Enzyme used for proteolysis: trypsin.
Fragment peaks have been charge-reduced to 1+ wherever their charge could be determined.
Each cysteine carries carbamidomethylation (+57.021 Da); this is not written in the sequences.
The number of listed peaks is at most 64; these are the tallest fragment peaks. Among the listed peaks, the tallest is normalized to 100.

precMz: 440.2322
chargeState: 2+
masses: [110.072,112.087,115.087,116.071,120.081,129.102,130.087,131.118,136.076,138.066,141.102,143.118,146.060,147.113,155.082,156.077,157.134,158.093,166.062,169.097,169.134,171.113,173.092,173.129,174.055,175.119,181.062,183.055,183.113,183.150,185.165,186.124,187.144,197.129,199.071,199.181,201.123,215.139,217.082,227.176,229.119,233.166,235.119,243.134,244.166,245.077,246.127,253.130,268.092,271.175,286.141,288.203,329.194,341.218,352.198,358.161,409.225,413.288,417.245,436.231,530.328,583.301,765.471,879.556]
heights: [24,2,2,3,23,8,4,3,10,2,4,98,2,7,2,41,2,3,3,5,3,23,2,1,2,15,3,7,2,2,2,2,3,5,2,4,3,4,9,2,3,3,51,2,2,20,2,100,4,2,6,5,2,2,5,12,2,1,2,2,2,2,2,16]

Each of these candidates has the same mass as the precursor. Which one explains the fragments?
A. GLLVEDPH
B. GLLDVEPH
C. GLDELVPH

Pick C, GLDELVPH. Compare the matched b and y ions: 3 for A, 3 for B and 5 for C.

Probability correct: 90%
Identified fragments: 156.077 (y1+), 253.130 (y2+), 352.198 (y3+), 171.113 (b2+), 286.141 (b3+), 138.066 (y1-H2O+), 235.119 (y2-H2O+), 143.118 (a2+), 169.134 (internal VP-CO), 197.129 (internal VP), 201.123 (internal LD-CO), 215.139 (internal EL-CO), 217.082 (internal DE-CO), 229.119 (internal LD), 243.134 (internal EL), 245.077 (internal DE), 358.161 (internal LDE), 110.072 (Imm-H)